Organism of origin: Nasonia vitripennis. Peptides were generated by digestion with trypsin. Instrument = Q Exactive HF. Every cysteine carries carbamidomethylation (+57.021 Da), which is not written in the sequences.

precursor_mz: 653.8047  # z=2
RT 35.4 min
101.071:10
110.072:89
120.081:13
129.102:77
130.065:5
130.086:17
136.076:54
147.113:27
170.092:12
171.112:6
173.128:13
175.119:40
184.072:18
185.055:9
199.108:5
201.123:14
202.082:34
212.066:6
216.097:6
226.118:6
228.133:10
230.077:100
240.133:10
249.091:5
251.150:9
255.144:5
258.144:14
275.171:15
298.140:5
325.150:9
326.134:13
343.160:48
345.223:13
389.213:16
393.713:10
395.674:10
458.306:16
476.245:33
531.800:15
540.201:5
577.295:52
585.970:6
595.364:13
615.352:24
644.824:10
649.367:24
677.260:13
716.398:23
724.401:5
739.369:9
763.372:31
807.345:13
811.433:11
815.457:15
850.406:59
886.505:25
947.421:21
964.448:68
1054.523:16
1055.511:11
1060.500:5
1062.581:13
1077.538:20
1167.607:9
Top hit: NDLNSWTSNQK, 0.99
PTMs: none | Chemical formula: C54H83N17O21 | Precursor mass error: -0.1 ppm | Protein: Leukotriene A(4) hydrolase (A0A7M7G9D0) | Taxon: Nasonia vitripennis | Neutral mass: 1305.595 Da | Order taken from the database: N1-D2
Fragment ions:
101.071:10 immonium Q
110.072:89 n/a
120.081:13 n/a
129.102:77 y1-H2O
130.065:5 n/a
130.086:17 y1-NH3
136.076:54 n/a
147.113:27 y1
170.092:12 n/a
171.112:6 n/a
173.128:13 n/a
175.119:40 n/a
184.072:18 n/a
185.055:9 n/a
199.108:5 n/a
201.123:14 n/a
202.082:34 a2
212.066:6 b2-H2O
216.097:6 n/a
226.118:6 n/a
228.133:10 internal LN
230.077:100 b2
240.133:10 n/a
249.091:5 n/a
251.150:9 n/a
255.144:5 n/a
258.144:14 y2-NH3
275.171:15 y2
298.140:5 n/a
325.150:9 b3-H2O
326.134:13 b3-NH3
343.160:48 b3
345.223:13 n/a
389.213:16 y3
393.713:10 n/a
395.674:10 n/a
458.306:16 n/a
476.245:33 y4
531.800:15 n/a
540.201:5 n/a
577.295:52 y5
585.970:6 n/a
595.364:13 n/a
615.352:24 n/a
644.824:10 n/a
649.367:24 n/a
677.260:13 n/a
716.398:23 n/a
724.401:5 n/a
739.369:9 n/a
763.372:31 y6
807.345:13 n/a
811.433:11 n/a
815.457:15 n/a
850.406:59 y7
886.505:25 n/a
947.421:21 y8-NH3
964.448:68 y8
1054.523:16 n/a
1055.511:11 n/a
1060.500:5 y9-NH3
1062.581:13 n/a
1077.538:20 y9
1167.607:9 n/a
Probable second peptide in the scan: SDHAEHLLNESEHIAVR/3 at m/z 652.99, with y1 175.119, y3 345.223, y4 458.306, b5 540.201, y5 595.364, b6 677.260, y9 1054.523, y10 1167.607